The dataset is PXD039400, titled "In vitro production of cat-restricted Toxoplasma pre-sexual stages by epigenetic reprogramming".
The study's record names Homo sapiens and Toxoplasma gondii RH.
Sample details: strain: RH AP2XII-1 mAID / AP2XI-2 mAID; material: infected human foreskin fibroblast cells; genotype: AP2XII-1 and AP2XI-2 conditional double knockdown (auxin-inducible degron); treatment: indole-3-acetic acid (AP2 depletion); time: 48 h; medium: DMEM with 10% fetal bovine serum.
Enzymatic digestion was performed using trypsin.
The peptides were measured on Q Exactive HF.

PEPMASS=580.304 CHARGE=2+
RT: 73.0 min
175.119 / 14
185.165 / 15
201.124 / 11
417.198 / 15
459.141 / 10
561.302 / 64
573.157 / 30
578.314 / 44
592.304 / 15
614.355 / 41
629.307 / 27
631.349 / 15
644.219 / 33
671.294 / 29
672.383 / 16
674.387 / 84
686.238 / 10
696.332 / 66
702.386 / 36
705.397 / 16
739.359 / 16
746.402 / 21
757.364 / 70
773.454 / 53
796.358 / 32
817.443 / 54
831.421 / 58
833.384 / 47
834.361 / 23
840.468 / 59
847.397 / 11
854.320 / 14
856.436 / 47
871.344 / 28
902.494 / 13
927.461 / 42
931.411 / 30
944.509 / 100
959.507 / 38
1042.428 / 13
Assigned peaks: y1 175.12 | y5 561.30 | y6 674.39 | b8-H2O 739.36 | b8 757.36 | y7 773.45 | y8 902.49 | y9 959.51
Top hit: EAGEVLSAIDR, secure, 99%
Modifications: none; Elemental formula: C48H82N14O19; Share of listed intensity explained: 26%; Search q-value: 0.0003; Protein's organism: Toxoplasma gondii; Order not fixed by the main ion series: E1-A2, S7-A8, I9-D10